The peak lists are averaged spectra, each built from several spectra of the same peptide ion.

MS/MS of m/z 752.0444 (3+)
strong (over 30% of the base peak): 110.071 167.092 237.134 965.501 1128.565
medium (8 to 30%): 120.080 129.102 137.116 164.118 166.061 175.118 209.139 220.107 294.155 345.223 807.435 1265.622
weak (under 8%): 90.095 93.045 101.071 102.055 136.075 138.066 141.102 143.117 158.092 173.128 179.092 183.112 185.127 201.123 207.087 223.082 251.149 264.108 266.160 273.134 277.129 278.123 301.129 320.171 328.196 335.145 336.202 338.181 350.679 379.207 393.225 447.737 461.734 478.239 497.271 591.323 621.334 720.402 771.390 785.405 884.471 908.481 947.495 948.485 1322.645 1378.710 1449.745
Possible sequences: {"VHVMS(gg)HALHYGTSVFEGIR": "secure, 99%"}
Mods: a diglycine remnant of ubiquitin on S5; Chemical formula: C100H152N30O28S; Intensity explained: 58%; Backbone bonds with an ion: 13 of 18; Taxon: Escherichia coli; Order not fixed by the main ion series: V1-H2, M4-H6, F15-E16, G17-I18
Labelled peaks: 102.06 -> immonium E, 110.07 -> immonium H, 120.08 -> immonium F, 136.08 -> immonium Y, 158.09 -> y1-NH3+, 175.12 -> y1+, 185.13 -> internal-AL, 209.14 -> a2+, 237.13 -> b2+, 251.15 -> internal-LH, 273.13 -> internal-HY-CO, 301.13 -> internal-HY, 328.20 -> y3-NH3+, 336.20 -> b3+, 345.22 -> y3+, 621.33 -> y5+, 720.40 -> y6+, 807.44 -> y7+, 908.48 -> y8+, 947.50 -> y9-H2O+, 948.49 -> y9-H2O+ M+1, 965.50 -> y9+, 1128.57 -> y10+, 1265.62 -> y11+, 1378.71 -> y12+, 1449.75 -> y13+

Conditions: Organism(s): Escherichia coli. Fragmentation by HCD.